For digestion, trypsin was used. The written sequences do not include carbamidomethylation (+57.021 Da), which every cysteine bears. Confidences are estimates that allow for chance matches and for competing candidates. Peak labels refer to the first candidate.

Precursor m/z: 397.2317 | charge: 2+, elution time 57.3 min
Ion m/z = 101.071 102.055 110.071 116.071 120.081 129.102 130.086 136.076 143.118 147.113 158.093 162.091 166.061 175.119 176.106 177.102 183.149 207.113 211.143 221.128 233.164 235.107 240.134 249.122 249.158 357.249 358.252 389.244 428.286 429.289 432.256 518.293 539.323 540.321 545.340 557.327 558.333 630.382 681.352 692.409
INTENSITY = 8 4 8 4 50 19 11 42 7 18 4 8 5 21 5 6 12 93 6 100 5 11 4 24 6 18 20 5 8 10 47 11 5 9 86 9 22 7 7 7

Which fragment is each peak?
* 175.119 = y1
* 432.256 = y4
* 545.340 = y5
* 692.409 = y6
* 249.122 = b2
* 158.093 = y1-NH3
* 221.128 = a2
* 120.081 = imm(F)

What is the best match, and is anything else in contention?
1. TFIGTVR	0.99

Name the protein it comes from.
Solute carrier family 12 member 6 (Slc12a6, Q924N4), residues 875 to 881; number of other genes with the same peptide: 2.